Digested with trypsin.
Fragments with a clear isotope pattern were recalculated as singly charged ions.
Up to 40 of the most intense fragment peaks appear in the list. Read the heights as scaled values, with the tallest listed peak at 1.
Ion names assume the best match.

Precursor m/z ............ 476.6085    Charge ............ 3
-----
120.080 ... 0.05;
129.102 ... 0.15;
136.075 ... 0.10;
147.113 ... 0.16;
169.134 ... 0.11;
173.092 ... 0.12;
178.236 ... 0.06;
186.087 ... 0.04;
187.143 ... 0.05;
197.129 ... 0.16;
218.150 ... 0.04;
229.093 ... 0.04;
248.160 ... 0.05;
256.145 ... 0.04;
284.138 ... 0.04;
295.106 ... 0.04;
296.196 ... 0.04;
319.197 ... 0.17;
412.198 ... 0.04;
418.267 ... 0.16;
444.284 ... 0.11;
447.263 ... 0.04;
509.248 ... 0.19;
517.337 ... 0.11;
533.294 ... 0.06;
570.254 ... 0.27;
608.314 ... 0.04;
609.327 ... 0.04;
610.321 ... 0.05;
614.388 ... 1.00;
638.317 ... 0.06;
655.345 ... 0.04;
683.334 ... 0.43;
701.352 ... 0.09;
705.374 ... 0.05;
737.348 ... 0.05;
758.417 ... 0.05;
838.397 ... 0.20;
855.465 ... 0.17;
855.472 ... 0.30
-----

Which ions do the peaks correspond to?
129.102 y1-H2O
147.113 y1
169.134 int(PV-CO)
173.092 a2
197.129 int(PV)
218.150 y2
296.196 int(PVV)
319.197 y3
418.267 y4
517.337 y5
570.254 b6-H2O
614.388 y6
683.334 b7-H2O
701.352 b7

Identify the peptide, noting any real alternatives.
1. EASGKDLLPVVTAK (99%)

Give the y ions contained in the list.
y1, y2, y3, y4, y5 and y6.

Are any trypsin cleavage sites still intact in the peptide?
No cut occurred after K5, so the count is 1.

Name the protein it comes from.
Coatomer subunit alpha (LOC113495443, A0A7E5VNQ1, Trichoplusia ni), residues 1002 to 1015.